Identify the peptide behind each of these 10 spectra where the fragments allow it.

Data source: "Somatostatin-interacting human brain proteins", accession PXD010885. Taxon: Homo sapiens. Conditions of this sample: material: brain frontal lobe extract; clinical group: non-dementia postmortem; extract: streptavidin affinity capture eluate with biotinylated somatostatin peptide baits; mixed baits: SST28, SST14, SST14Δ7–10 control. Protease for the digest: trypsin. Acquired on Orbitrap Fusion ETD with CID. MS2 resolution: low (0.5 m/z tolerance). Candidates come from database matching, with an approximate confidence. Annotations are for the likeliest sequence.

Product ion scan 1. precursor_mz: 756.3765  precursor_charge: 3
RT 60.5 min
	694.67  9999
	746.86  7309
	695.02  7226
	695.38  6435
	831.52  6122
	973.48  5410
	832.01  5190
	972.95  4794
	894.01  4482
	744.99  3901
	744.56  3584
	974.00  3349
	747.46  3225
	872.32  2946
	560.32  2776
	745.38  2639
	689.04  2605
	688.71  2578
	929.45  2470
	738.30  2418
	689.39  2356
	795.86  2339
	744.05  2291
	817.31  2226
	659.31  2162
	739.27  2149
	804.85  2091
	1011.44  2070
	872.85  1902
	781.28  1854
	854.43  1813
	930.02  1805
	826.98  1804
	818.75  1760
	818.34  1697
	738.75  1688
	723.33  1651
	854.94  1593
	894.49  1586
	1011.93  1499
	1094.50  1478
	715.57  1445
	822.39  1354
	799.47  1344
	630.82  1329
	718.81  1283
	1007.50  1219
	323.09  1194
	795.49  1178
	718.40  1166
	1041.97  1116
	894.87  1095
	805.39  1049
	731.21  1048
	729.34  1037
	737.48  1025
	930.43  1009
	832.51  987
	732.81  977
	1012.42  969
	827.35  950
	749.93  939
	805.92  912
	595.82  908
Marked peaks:
* 560.32 = y6+
* 659.31 = y7+
* 804.85 = b12++
* 1011.44 = b17++
* 854.43 = b13++
* 723.33 = b11++
* 1094.50 = y11+
* 822.39 = y8+
* 630.82 = b9++
* 1007.50 = y10+
Interpretation: (itraq8)-NAHSATTWSGQYVGGAEAR, 75%; else another sequence or form, 25%
Observed mass: 2266.108 Da

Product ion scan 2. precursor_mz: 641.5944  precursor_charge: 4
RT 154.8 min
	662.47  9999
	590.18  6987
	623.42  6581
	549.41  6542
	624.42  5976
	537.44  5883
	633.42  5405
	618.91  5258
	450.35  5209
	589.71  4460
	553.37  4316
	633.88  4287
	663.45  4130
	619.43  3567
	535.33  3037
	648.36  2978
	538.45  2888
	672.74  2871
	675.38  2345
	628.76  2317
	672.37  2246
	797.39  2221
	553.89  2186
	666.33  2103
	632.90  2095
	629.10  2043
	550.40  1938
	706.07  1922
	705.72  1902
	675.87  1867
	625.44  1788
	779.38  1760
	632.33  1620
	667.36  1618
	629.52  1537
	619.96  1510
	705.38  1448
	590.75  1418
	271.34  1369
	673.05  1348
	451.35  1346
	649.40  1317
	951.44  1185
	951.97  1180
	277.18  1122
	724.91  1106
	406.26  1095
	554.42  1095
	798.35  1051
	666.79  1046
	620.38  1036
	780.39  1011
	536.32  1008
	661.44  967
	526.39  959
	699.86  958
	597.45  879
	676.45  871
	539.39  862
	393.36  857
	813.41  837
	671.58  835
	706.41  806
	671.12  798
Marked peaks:
* 662.47 = y6+
* 549.41 = y5+
* 633.42 = y14+++
* 450.35 = y4+
* 589.71 = y13+++
* 553.37 = b4+
* 663.45 = y6+ 13C
* 535.33 = b4-H2O+
* 648.36 = b5-H2O+
* 797.39 = b6+
* 666.33 = b5+
* 550.40 = y5+ 13C
* 779.38 = b6-H2O+
* 451.35 = y4+ 13C
* 649.40 = b5-H2O+ 13C
* 277.18 = b2+
* 406.26 = b3-H2O+
* 798.35 = b6+ 13C
* 780.39 = b6-H2O+ 13C
* 536.32 = b4-H2O+ 13C
* 661.44 = y9++
* 393.36 = y3+
* 671.12 = y15+++
Interpretation: EFFEIMPNYAK(itraq8)NIIVGFAR, 99%
Protein match: Propionyl-CoA carboxylase beta chain, mitochondrial (PCCB, P05166)
Observed mass: 2562.348 Da
Order not fixed by the main ion series: E1-F2, F3-E4, P7-A10, K11-I13, F17-R19

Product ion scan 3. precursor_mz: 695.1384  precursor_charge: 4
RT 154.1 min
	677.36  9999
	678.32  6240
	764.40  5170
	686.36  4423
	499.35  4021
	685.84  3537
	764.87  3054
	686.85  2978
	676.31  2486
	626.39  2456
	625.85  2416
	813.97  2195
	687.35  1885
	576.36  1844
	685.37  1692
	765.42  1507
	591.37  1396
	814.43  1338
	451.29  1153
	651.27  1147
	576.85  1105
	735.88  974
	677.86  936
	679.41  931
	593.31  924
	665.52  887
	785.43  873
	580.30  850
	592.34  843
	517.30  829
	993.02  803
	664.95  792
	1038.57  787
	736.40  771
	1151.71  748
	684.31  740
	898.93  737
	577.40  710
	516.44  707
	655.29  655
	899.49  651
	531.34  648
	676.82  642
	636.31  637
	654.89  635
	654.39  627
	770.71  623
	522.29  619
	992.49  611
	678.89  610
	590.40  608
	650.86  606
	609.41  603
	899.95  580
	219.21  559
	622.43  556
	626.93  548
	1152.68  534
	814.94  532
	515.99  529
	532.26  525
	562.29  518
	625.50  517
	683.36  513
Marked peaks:
* 764.40 = y12++
* 625.85 = b9++
* 813.97 = y13++
* 576.36 = b8++
* 591.37 = y3-H2O+
* 451.29 = y1+
* 735.88 = y11++
* 785.43 = b4+
* 1038.57 = b7+
* 1151.71 = b8+
* 898.93 = y15++
* 654.39 = b10++
* 522.29 = y2+
* 609.41 = y3+
* 622.43 = b3+
* 1152.68 = b8+ 13C
Interpretation: (itraq8)-IFGYPVGIVGNN(deam)GVLFSESAK(itraq8), 75%; else (itraq8)-IFGYPVGIVGN(deam)NGVLFSESAK(itraq8), 10%; else another sequence or form, 15%
Protein match: Methylcrotonoyl-CoA carboxylase beta chain, mitochondrial (MCCC2, Q9HCC0)
Observed mass: 2776.524 Da

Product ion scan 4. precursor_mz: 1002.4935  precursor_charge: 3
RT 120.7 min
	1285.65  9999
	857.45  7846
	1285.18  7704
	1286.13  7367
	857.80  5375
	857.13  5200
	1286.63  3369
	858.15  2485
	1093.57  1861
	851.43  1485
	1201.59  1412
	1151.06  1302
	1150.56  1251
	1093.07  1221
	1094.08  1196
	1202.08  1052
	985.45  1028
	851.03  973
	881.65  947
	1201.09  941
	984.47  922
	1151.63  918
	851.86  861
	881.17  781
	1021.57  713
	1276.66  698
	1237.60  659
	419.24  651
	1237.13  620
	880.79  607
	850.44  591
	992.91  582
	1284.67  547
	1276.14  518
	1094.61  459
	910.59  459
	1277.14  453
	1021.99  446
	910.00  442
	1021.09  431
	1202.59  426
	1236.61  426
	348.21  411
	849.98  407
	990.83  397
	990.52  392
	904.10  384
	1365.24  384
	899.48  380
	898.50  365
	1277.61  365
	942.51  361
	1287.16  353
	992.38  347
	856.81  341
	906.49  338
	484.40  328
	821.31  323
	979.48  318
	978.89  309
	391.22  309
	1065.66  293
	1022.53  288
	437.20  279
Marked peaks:
* 1285.65 = y21++
* 857.45 = y21+++
* 1093.57 = y17++
* 1201.59 = y19++
* 1151.06 = y18++
* 419.24 = b4-H2O+
* 1021.09 = y15++
* 1236.61 = y20++
* 348.21 = b3-H2O+
* 849.98 = y11++
* 906.49 = y12++
* 821.31 = b8+
* 437.20 = b4+
Interpretation: YDSAPATDGSGTALGWTVAWK(itraq8)NNYR, 90%
Protein match: Streptavidin (P22629)
Observed mass: 3004.459 Da
Order not fixed by the main ion series: Y1-A4, G9-S10, G11-A13, G15-R25

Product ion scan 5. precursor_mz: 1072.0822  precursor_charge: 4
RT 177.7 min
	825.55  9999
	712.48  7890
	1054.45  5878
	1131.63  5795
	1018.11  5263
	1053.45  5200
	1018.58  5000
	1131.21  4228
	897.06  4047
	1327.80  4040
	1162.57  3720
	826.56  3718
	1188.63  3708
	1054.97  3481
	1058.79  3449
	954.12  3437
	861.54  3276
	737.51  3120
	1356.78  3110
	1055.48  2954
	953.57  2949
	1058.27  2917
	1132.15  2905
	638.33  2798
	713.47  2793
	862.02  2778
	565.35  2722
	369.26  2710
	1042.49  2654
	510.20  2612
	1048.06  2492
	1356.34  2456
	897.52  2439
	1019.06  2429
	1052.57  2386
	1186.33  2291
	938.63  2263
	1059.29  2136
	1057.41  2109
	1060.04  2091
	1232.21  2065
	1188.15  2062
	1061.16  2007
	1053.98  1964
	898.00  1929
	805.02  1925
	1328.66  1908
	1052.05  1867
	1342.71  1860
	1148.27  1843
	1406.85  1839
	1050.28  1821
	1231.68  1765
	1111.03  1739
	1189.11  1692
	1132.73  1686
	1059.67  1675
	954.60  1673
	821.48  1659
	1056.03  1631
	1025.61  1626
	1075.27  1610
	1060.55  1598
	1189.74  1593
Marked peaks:
* 825.55 = y4+
* 712.48 = y3+
* 1131.63 = b16++
* 1018.11 = b14++
* 897.06 = b12++
* 826.56 = y4+ 13C
* 1188.63 = b17++
* 861.54 = b11++
* 737.51 = b1+
* 953.57 = b13++
* 713.47 = y3+ 13C
* 565.35 = y2+
* 369.26 = b1++
* 938.63 = y5+
* 1232.21 = b18++
* 805.02 = b10++
* 1342.71 = b20++
* 1406.85 = b21++
* 1025.61 = y6+
Interpretation: (itraq8)-K(itraq8)PPTFGDASVIALELLN(deam)SGYEFDEGSIIFNK(itraq8), 45%; else (itraq8)-K(itraq8)PPTFGDASVIALELLNSGYEFDEGSIIFNK(itraq8) as its M+1 isotope, 25%; else another sequence or form, 30%
Observed mass: 4284.300 Da

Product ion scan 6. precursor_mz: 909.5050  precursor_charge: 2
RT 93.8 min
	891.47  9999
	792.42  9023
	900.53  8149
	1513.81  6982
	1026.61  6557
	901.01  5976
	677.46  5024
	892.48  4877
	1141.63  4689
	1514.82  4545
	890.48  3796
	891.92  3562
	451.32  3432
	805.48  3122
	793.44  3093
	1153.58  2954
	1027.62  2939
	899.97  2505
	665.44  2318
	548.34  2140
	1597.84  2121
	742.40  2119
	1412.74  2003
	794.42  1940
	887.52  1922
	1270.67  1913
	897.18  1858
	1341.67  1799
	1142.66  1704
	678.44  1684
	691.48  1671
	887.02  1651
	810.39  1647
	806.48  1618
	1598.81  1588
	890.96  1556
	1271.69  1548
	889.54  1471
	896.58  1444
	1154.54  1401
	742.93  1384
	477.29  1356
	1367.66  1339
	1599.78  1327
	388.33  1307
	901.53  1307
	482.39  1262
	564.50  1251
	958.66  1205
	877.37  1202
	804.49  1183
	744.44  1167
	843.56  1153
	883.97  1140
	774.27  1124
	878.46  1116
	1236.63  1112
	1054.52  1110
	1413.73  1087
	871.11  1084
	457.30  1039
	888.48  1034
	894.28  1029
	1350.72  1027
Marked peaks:
* 792.42 = b5+
* 900.53 = precursor-H2O++
* 1026.61 = y6+
* 677.46 = b4+
* 1141.63 = y7+
* 451.32 = y1+
* 793.44 = b5+ 13C
* 1153.58 = b8+
* 1027.62 = y6+ 13C
* 665.44 = y3+
* 548.34 = b3+
* 1412.74 = y10+
* 1270.67 = y8+
* 1341.67 = y9+
* 1142.66 = y7+ 13C
* 678.44 = b4+ 13C
* 1271.69 = y8+ 13C
* 1154.54 = b8+ 13C
* 477.29 = b2+
* 1367.66 = b10+
* 564.50 = y2+
* 1236.63 = b9-H2O+
* 1054.52 = b7+
* 1413.73 = y10+ 13C
* 1350.72 = b10-NH3+
Interpretation: (itraq8)-TAAEN(deam)DFVTLK(itraq8), 99%
Protein match: Keratin, type II cytoskeletal 2 epidermal (KRT2, P35908)
Observed mass: 1816.995 Da
Order not fixed by the main ion series: D6-F7

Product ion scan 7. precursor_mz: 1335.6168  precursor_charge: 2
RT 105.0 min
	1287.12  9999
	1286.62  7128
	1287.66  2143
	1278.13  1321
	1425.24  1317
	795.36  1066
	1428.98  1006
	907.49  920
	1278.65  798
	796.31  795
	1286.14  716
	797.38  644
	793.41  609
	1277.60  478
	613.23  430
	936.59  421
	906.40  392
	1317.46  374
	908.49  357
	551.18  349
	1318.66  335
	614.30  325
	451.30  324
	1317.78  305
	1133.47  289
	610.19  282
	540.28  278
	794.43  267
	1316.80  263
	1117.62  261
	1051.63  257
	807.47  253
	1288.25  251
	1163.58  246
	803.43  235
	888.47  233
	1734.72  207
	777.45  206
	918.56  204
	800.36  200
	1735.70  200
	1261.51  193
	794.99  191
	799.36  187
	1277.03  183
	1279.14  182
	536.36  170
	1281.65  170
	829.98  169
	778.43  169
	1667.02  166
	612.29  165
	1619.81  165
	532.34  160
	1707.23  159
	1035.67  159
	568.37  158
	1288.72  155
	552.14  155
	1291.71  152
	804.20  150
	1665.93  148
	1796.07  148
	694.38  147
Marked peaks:
* 1287.12 = precursor-H3PO4++
* 907.49 = b5-H3PO4+
* 936.59 = y5+
* 908.49 = b5-H3PO4+ 13C
* 451.30 = y1+
* 1133.47 = b6+
* 1051.63 = y6+
* 807.47 = y4+
* 1734.72 = b11+
* 918.56 = y5-H2O+
* 1735.70 = b11+ 13C
* 778.43 = b4-H3PO4+
* 1035.67 = b6-H3PO4+
* 1291.71 = b8-H3PO4+
* 694.38 = y3+
Interpretation: (itraq8)-FQS(ph)EEQQQTEDELQDK(itraq8), 85%; else another sequence or form, 15%
Protein match: Beta-casein (CSN2, P02666)
Observed mass: 2669.219 Da
Order not fixed by the main ion series: F1-Q6, Q7-E10, Q14-D15

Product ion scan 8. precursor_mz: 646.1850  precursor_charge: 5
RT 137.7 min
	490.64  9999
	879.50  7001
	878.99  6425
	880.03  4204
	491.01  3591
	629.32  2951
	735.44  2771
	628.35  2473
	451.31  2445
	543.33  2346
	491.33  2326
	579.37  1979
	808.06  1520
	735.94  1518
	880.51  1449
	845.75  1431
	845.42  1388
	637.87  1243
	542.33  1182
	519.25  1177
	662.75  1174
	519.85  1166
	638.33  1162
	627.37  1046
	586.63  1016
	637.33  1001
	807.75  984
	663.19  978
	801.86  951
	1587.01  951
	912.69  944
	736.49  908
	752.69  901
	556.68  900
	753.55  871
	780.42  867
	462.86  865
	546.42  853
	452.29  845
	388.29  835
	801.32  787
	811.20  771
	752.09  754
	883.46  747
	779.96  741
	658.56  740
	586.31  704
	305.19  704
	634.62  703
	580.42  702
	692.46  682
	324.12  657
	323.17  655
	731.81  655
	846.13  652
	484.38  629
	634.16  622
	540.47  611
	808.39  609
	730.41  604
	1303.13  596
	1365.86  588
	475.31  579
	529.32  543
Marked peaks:
* 879.50 = y13++
* 735.44 = b7++
* 451.31 = y1+
* 579.37 = y2+
* 519.25 = b6++
* 638.33 = a3+ or y8++
* 780.42 = y11++
* 462.86 = b5++
* 452.29 = y1+ 13C
* 811.20 = y16+++
* 580.42 = y2+ 13C
* 692.46 = y3+
* 731.81 = y10++
Interpretation: (itraq8)-VYVEELK(itraq8)PTPEGDLEILLQK(itraq8) as its M+1 isotope, 99%
Protein match: Beta-lactoglobulin (LGB, P02754)
Observed mass: 3225.889 Da (M+1 peak)
Order not fixed by the main ion series: V1-E4, P8-T9, E11-L17

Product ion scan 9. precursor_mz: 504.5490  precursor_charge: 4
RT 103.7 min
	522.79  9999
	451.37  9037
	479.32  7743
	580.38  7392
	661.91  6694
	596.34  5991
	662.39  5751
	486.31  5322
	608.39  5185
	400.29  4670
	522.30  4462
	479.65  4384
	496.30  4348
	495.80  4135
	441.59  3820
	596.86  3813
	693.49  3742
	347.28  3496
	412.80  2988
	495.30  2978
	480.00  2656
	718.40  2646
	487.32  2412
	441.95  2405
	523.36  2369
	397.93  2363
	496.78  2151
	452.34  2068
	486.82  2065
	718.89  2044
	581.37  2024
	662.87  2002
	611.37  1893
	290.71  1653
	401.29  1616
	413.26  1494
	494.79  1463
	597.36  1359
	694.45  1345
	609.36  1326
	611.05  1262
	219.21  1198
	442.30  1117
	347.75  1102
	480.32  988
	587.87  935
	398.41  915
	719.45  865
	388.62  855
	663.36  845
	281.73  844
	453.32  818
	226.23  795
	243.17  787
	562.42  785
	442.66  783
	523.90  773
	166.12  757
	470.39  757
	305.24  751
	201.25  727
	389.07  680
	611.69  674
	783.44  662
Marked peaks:
* 522.79 = b7++
* 451.37 = y1+
* 580.38 = y2+
* 661.91 = b9++
* 596.34 = b8++
* 486.31 = y5++
* 693.49 = y3+
* 347.28 = y3++
* 412.80 = y4++
* 718.40 = b10++
* 452.34 = y1+ 13C
* 581.37 = y2+ 13C
* 611.37 = y10+++
* 290.71 = y2++
* 694.45 = y3+ 13C
* 226.23 = y1++
* 562.42 = y2-H2O+
* 470.39 = a5+
* 783.44 = b11++
Interpretation: LAAELNK(itraq8)FMLEK(itraq8), 99%
Protein match: Propionyl-CoA carboxylase alpha chain, mitochondrial (PCCA, P05165)
Observed mass: 2014.167 Da
Order not fixed by the main ion series: L1-A2, A3-K7

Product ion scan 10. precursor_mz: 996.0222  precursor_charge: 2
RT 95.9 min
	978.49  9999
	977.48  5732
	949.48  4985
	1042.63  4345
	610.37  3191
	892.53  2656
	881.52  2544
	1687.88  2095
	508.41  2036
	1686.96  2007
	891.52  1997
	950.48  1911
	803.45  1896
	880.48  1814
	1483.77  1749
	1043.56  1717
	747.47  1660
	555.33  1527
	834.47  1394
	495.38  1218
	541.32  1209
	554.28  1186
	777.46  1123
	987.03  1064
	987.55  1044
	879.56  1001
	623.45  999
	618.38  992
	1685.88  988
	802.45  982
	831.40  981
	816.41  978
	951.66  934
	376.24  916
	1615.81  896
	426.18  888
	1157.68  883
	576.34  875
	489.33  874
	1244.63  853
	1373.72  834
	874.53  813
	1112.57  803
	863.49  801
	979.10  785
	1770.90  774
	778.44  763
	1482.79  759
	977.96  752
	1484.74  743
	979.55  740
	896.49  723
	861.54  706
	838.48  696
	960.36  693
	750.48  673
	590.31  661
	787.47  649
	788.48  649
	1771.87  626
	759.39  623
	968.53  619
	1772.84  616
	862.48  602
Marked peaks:
* 949.48 = b6+
* 1042.63 = y6+
* 508.41 = y2+
* 950.48 = b6+ 13C
* 1483.77 = b10+
* 1043.56 = y6+ 13C
* 747.47 = b4+
* 834.47 = b5+
* 987.03 = precursor-H2O++
* 879.56 = y5+
* 618.38 = b3+
* 816.41 = b5-H2O+
* 376.24 = b1+
* 1615.81 = y11+
* 1157.68 = y7+
* 489.33 = b2+
* 1244.63 = y8+
* 1373.72 = y9+
* 1112.57 = b7+
* 861.54 = y5-H2O+
* 750.48 = y4+
* 590.31 = a3+
Interpretation: (itraq8)-ALEESN(deam)YELEGK(itraq8), 99%
Protein match: Keratin, type I cytoskeletal 10 (KRT10, P13645)
Observed mass: 1990.030 Da
Order not fixed by the main ion series: L9-E10, G11-K12